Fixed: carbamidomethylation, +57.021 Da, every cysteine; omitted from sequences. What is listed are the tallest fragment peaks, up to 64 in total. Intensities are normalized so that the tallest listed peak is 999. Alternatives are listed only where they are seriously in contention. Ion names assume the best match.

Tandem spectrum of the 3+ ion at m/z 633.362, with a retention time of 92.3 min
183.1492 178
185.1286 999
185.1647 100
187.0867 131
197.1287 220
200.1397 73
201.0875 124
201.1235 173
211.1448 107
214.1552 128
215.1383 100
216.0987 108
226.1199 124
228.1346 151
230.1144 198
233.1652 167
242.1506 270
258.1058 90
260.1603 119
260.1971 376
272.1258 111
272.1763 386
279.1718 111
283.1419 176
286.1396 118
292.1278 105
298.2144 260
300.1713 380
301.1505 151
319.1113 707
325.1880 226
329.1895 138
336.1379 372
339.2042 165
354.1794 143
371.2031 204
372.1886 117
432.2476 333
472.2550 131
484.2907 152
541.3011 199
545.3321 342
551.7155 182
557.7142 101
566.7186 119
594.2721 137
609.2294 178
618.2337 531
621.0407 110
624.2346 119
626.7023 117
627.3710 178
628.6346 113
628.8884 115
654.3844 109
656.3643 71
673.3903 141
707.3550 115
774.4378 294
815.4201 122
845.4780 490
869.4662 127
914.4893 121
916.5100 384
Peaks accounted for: b2 = 185.1286 | int AVG = 228.1346 | y2 = 260.1971 | int ATQ-18 = 283.1419 | int VGE = 286.1396 | int ATQ = 301.1505 | int AATQ = 372.1886 | y4 = 432.2476 | b6 = 541.3011 | y5 = 545.3321 | b7 = 654.3844 | y6-17 = 656.3643 | y6 = 673.3903 | y7 = 774.4378 | y8 = 845.4780 | b9 = 869.4662 | y9 = 916.5100
Match: LAVGEALTNIAATQIGDIK, 90%
Modified residues: none | Elemental formula: C83H144N22O28 | Calculated monoisotopic mass: 1897.0520 Da | Intensity explained: 35% | Bond coverage: 11 of 18 | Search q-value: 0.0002 | Neutral mass: 1897.064 Da

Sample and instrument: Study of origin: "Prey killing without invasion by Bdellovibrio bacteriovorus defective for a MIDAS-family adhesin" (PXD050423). Conditions of this sample: organism: Escherichia coli prey with Bdellovibrio bacteriovorus predator; strain: B. bacteriovorus HD100 Δbd0875 on E. coli S17-1; material: empty bdelloplasts enriched by Percoll gradient; genotype: predator deletion of bd0875 (MIDAS adhesin). Proteins were subjected to digestion with trypsin. Tandem mass spectra were obtained on Q Exactive by means of HCD fragmentation.